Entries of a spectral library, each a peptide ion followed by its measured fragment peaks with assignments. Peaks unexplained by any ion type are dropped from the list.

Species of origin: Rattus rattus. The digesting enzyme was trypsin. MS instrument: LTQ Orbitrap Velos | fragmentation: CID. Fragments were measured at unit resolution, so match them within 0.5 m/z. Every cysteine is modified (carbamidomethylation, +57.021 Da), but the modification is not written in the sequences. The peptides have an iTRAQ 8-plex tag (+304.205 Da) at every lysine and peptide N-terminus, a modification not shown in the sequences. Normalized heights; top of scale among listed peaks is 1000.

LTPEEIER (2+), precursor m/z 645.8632
304.3, 96 "y2" / 390.4, 104 "a1" / 417.3, 213 "y3" / 418.4, 561 "b1" / 419.4, 53 "b1 13C" / 501.4, 298 "b2-H2O" /
502.5, 45 "b2-H2O 13C" / 519.3, 220 "b2" / 520.3, 44 "b2 13C" / 546.3, 254 "y4" / 675.4, 37 "y5" / 745.5, 136 "b4" /
746.6, 32 "b4 13C" / 772.5, 927 "y6" / 773.4, 260 "y6 13C" / 855.5, 51 "y7-H2O" / 873.5, 1000 "y7" / 1116.6, 117 "b7" /
1117.8, 68 "b7 13C"
Confidence in the match: confident

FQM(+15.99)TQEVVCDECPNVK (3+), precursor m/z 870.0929
381.4, 71 "y4²⁺" / 451.4, 285 "y1" / 461.5, 80 "y5²⁺" / 543.4, 165 "b6²⁺" / 550.4, 54 "y2" / 580.3, 50 "b2" /
642.3, 51 "b8²⁺" / 663.5, 65 "y8²⁺" / 664.4, 86 "y3" / 727.5, 46 "b3" / 761.6, 1000 "y4" / 828.5, 42 "b4" /
904.6, 31 "y5-NH3" / 921.6, 239 "y5" / 922.6, 101 "y5 13C" / 924.7, 80 "b12²⁺" / 956.6, 74 "b5" / 957.6, 43 "b5 13C" /
1050.7, 54 "y6" / 1051.7, 32 "y6 13C" / 1079.8, 431 "b15²⁺" / 1085.6, 142 "b6" / 1086.6, 81 "b6 13C" / 1165.7, 53 "y7" /
1184.6, 268 "b7" / 1185.6, 140 "b7 13C" / 1283.7, 362 "b8" / 1284.7, 252 "b8 13C" / 1325.6, 90 "y8" / 1326.6, 51 "y8 13C" /
1424.7, 28 "y9" / 1443.7, 53 "b9" / 1444.7, 40 "b9 13C" / 1558.8, 33 "b10" / 1687.8, 51 "b11" / 1688.8, 62 "b11 13C"
Confidence in the match: confident